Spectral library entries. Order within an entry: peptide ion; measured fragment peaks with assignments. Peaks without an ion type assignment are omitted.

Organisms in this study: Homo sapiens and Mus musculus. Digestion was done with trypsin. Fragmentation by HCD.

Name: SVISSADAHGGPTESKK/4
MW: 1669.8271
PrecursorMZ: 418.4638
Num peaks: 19
110.071 95 immonium H
129.102 363 y1-H2O
130.086 297 y1-NH3
147.113 234 y1
159.112 999 a2
187.107 278 b2
256.129 52 internal-GPT
275.208 50 y2
362.235 47 y3
470.746 73 y9++
506.266 110 y10++
563.777 98 y11++
599.298 168 y12++
642.808 213 y13++
677.322 83 y14-H2O++
686.330 296 y14++
746.405 58 y7
803.422 220 y8
940.498 60 y9
Confidence: almost certain, 99%

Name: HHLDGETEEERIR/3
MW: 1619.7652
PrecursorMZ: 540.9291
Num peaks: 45
110.071 872 immonium H
112.087 13 immonium R-NH3
138.066 25 b2++
175.118 115 y1
187.071 11 internal-GE
222.656 47 y3++
223.156 86 internal-HL-CO
231.099 15 internal-ET
247.130 77 a2
251.150 75 internal-HL
275.125 319 b2
287.177 93 y4++
288.203 21 y2
351.698 61 y5++
366.176 30 internal-HLD
370.199 60 b3-H2O
388.211 12 b3
427.276 14 y3-NH3
444.305 16 y3
458.228 14 y7-NH3++
466.743 74 y7++
495.242 752 y12+++
503.237 22 b4
534.926 99 precursor-H2O+++
556.322 24 y4-NH3
559.775 428 y9++
573.350 21 y4
608.285 12 y10-H2O++
608.777 24 y10-NH3++
617.288 331 y10++
664.823 33 y11-H2O++
673.830 999 y11++
685.366 44 y5-NH3
689.301 42 b6
702.388 13 y5
733.357 27 y12-H2O++
733.849 65 y12-NH3++
742.359 570 y12++
814.410 36 y6-NH3
932.478 13 y7
1048.423 16 b9
1101.517 18 y9-NH3
1118.538 22 y9
1216.549 32 y10-NH3
1233.571 19 y10
Confidence: almost certain, 99%

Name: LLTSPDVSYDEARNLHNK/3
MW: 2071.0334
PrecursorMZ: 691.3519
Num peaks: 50
110.071 125 immonium H
129.102 205 y1-H2O
130.086 53 y1-NH3
136.075 75 immonium Y
147.112 99 y1
157.097 45 internal-SP-CO
161.092 86 internal-TS-CO
171.076 82 internal-TS-H2O
185.092 46 internal-SP
189.087 75 internal-TS
199.180 999 a2
213.087 158 internal-PD
215.138 34 internal-LT
227.175 472 b2
244.129 34 y2-NH3
245.075 69 internal-DE
261.156 175 y2
300.118 48 internal-SPD
310.212 51 b3-H2O
312.154 79 internal-PDV
328.223 91 b3
397.244 62 b4-H2O
398.211 108 y3
399.186 32 internal-SPDV
491.266 31 y8++
582.280 32 y15+++
665.311 35 y11-NH3++
673.831 117 y11++
685.675 49 precursor-NH3+++
723.359 250 y12++
772.364 30 b14-H2O++
780.874 146 y13++
820.396 73 y14-H2O++
820.890 146 y14-NH3++
829.398 964 y14++
852.478 48 y7
863.918 45 y15-H2O++
864.405 67 y15-NH3++
872.918 271 y15++
873.417 321 y15++ 13C
914.431 84 y16-H2O++
914.924 143 y16-NH3++
923.439 785 y16++
971.469 50 y17-NH3++
979.983 109 y17++
1096.551 54 y9
1259.621 80 y10
1329.600 33 y11-NH3
1346.648 178 y11
1560.733 32 y13
Confidence: almost certain, 99%

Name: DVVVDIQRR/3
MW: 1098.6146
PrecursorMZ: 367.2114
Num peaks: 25
112.087 47 immonium R-NH3
171.149 162 internal-VV-CO
175.119 120 y1
187.107 839 a2
199.144 44 internal-VV
215.102 124 b2
242.150 25 internal-IQ
286.685 351 y4++
314.169 34 b3
335.687 16 y5-NH3++
344.199 91 y5++
385.219 13 y6-NH3++
393.732 331 y6++
434.751 16 y7-NH3++
442.251 41 y3-NH3
443.266 999 y7++
459.279 14 y3
492.800 15 y8++
513.277 12 internal-DIQR
555.337 39 y4-NH3
572.361 10 y4
670.362 160 y5-NH3
687.392 42 y5
769.432 60 y6-NH3
786.456 13 y6
Confidence: almost certain, 99%

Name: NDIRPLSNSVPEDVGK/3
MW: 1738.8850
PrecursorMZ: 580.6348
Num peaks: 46
129.102 131 y1-H2O
130.087 43 y1-NH3
147.113 96 y1
186.125 23 y2-H2O
187.108 23 y2-NH3
197.129 23 internal-VP
199.108 27 internal-PE-CO
202.082 99 a2
204.134 96 y2
227.102 57 internal-PE
230.076 102 b2
303.202 122 y3
322.665 239 y6++
342.129 207 internal-PED
413.203 92 internal-SVPE
418.229 94 y4
441.198 102 internal-VPED
446.737 35 b8-H2O++
455.741 32 b8++
481.246 30 b4-H2O
482.241 42 b4-NH3
490.251 70 b9-H2O++
490.746 75 b9-NH3++
498.223 29 internal-PEDVG
499.259 127 b4
547.268 53 y5
626.310 54 y6-H2O
644.324 999 y6
692.374 23 b6-NH3
699.382 34 y13++
709.401 54 b6
743.395 57 y7
755.910 57 y14++
756.418 64 y14++ 13C
768.440 68 a7
778.427 46 b7-H2O
796.426 98 b7
813.439 23 y15++
813.937 30 y15++ 13C
830.428 41 y8
893.459 43 b8-NH3
910.475 102 b8
979.494 187 b9-H2O
997.504 249 b9
1068.576 48 a10
1096.574 60 b10
Confidence: almost certain, 99%

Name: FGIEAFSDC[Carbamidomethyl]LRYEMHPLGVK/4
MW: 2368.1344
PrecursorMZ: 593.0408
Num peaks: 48
110.071 158 immonium H
120.081 999 immonium F
129.102 167 y1-H2O
130.086 87 y1-NH3
136.076 229 immonium Y
143.118 229 internal-GI-CO
147.113 139 y1
157.096 31 internal-GV
171.112 103 internal-GI
173.092 66 internal-EA-CO
177.102 72 a2
183.077 42 internal-EA-H2O
183.149 57 internal-PL-CO
191.118 105 internal-AF-CO
201.087 55 internal-EA
205.097 143 b2
211.144 29 internal-PL
215.139 93 internal-IE-CO
219.112 35 internal-AF
243.133 65 internal-IE
268.166 51 internal-PLG
300.156 24 internal-GIE
303.203 41 y3
314.169 18 internal-IEA
318.181 31 b3
325.706 19 y6++
367.234 22 internal-PLGV
391.223 19 y7++
419.228 24 a4
447.220 25 b4
513.340 174 y5
568.945 46 y14+++
615.319 19 y10++
617.967 67 y15+++
641.648 41 y16+++
730.333 25 b12++
751.879 84 y12++
781.438 30 y7
809.395 115 y13++
843.913 24 y14-H2O++
844.400 38 y14-NH3++
852.912 418 y14++
926.447 193 y15++
953.442 22 y16-NH3++
961.971 131 y16++
1017.489 35 y17-H2O++
1017.977 52 y17-NH3++
1026.492 77 y17++
Confidence: almost certain, 99%